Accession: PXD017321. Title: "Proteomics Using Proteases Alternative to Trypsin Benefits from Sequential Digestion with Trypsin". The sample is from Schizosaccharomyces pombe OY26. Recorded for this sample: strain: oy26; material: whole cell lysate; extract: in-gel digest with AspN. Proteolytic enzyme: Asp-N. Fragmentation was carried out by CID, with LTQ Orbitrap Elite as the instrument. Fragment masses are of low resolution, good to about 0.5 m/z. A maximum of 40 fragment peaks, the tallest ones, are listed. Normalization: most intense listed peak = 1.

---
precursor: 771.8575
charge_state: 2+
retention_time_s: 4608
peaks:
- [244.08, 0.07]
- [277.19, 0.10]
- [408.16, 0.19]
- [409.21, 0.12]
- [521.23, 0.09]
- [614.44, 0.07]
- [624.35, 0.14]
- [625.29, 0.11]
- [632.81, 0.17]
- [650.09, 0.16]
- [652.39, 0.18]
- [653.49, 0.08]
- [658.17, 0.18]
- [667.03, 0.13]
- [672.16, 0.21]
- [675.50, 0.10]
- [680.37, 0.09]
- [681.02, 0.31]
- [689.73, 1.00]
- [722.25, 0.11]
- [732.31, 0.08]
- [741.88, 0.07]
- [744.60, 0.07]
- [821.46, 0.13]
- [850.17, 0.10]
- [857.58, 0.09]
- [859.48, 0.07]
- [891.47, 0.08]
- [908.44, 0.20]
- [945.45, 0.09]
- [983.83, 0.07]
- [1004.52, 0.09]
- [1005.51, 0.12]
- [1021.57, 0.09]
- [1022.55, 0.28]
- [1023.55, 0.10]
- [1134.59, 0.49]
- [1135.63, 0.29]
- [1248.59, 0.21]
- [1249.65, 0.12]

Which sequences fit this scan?
DEYLNSGNKINEF 99%

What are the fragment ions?
m/z 277.19: y2-H2O+
m/z 408.16: b3+
m/z 409.21: y3+
m/z 521.23: b4+
m/z 650.09: y11++
m/z 689.73: b12++
m/z 722.25: b6+
m/z 821.46: y7+
m/z 891.47: y8-NH3+
m/z 908.44: y8+
m/z 1004.52: y9-H2O+ or b9-NH3+
m/z 1005.51: y9-NH3+
m/z 1021.57: b9+
m/z 1022.55: y9+
m/z 1023.55: y9+ M+1
m/z 1134.59: b10+
m/z 1135.63: y10+
m/z 1248.59: b11+
m/z 1249.65: b11+ M+1

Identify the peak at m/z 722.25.
The identity of the m/z 722.25 peak is b6+: the first 6 residues (DEYLNS), charge 1+.

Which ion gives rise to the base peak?
It is b12++ at m/z 689.73: the first 12 residues (DEYLNSGNKINE), charge 2+.